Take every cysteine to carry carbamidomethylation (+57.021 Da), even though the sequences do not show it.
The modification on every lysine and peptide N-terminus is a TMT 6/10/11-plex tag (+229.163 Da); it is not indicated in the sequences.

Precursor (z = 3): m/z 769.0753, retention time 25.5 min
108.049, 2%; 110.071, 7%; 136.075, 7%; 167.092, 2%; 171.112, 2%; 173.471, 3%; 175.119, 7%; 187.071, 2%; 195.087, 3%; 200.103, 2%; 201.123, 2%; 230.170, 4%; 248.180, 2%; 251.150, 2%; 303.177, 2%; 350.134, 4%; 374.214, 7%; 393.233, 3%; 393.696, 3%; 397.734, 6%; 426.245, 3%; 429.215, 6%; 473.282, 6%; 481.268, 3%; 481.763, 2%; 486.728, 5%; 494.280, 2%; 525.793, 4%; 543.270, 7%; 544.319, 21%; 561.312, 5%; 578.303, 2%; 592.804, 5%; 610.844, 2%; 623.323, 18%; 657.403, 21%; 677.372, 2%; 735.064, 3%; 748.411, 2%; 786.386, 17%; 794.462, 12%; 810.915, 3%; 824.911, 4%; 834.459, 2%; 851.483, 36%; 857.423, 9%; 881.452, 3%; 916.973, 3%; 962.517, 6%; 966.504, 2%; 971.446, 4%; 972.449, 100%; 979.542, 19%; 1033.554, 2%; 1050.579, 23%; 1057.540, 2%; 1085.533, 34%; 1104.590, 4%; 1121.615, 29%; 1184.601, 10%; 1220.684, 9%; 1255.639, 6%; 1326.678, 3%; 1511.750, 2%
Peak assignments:
* 175.119 = y1 +R
* 303.177 = y2 +Q
* 374.214 = y3 +A
* 473.282 = y4 +V
* 544.319 = y5 +A
* 657.403 = y6 +L
* 794.462 = y7 +H
* 397.734 = y7^2
* 851.483 = y8 +G
* 426.245 = y8^2
* 979.542 = y9 +Q
* 1050.579 = y10 +A
* 525.793 = y10^2
* 1121.615 = y11 +A
* 561.312 = y11^2
* 1220.684 = y12 +V
* 610.844 = y12^2
* 393.233 = b1 +Y
* 494.280 = b2 +T
* 623.323 = b3 +E
* 786.386 = b4 +Y
* 857.423 = b5 +A
* 972.449 = b6 +D
* 1085.533 = b7 +I
* 1184.601 = b8 +V
* 1255.639 = b9 +A
* 1326.678 = b10 +A
* 1511.750 = b12 +QG
* 824.911 = b13^2 +H
* 881.452 = b14^2 +L
* 916.973 = b15^2 +A
* 966.504 = b16^2 +V
* 834.459 = y8-NH3
* 962.517 = y9-NH3
* 481.763 = y9-NH3^2
* 1033.554 = y10-NH3
* 1104.590 = y11-NH3
* 1057.540 = b18-NH3^2
* 167.092 = internal GH-CO
* 171.112 = internal VA
* 187.071 = internal AD
* 195.087 = internal GH
* 200.103 = internal AQ
* 251.150 = internal HL
* 350.134 = internal YAD
* 110.071 = imm. H
* 136.075 = imm. Y
* 230.170 = cleaved tag
Suggested sequence: YTEYADIVAAQGHLAVAQR, probability 99%
Calculated mass: 2304.2065 Da; Mass error: -1.1 ppm; Intensity explained: 90%; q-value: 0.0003; Protein match: Protein transport protein SEC31 (CTHT_0002660, G0RZE3); Location: 746-764; Protein's organism: Chaetomium thermophilum; Precursor neutral mass: 2304.204 Da

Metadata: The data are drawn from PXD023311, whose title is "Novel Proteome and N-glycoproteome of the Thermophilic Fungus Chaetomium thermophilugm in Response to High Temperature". The specimen is from Thermochaetoides thermophila. Experimental condition: strain: CGMCC 3.17990; material: mycelium; medium: CCM medium; time: 3 days growth; temperature: 30, 50 and 55 °C mixed in one TMT set; fraction: 6. Peptides were produced with trypsin as the protease. Precursors were fragmented using HCD; instrument: Q Exactive Plus.